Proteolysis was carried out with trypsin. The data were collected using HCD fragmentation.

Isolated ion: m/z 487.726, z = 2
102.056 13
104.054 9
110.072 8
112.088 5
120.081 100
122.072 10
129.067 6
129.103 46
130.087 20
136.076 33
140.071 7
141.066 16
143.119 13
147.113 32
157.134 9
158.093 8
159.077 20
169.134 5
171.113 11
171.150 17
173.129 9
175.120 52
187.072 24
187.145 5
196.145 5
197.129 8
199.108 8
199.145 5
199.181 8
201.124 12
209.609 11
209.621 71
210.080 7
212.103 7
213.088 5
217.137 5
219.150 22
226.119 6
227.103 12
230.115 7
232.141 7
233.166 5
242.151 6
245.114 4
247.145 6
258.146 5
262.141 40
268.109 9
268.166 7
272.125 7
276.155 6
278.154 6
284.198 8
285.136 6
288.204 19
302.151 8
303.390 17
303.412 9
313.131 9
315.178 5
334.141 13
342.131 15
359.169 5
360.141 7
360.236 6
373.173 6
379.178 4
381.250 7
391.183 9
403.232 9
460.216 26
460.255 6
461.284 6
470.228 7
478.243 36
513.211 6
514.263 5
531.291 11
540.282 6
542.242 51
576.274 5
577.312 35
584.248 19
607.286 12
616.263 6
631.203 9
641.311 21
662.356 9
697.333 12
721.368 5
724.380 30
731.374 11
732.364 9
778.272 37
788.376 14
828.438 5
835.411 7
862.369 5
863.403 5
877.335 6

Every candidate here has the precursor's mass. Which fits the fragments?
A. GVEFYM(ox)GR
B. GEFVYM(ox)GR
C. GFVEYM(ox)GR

B (GEFVYM(ox)GR). How many b and y ions does each candidate match? 4 for A, 8 for B and 4 for C.

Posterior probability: 99%
Annotated peaks: 102.056 immonium E, 104.054 immonium M, 112.088 immonium R-NH3, 120.081 immonium F, 136.076 immonium Y, 158.093 y1-NH3, 159.077 a2, 175.120 y1, 187.072 b2, 232.141 y2, 315.178 y3-CH4SO, 334.141 b3, 379.178 y3, 478.243 y4-CH4SO, 542.242 y4, 577.312 y5-CH4SO, 641.311 y5, 724.380 y6-CH4SO, 788.376 y6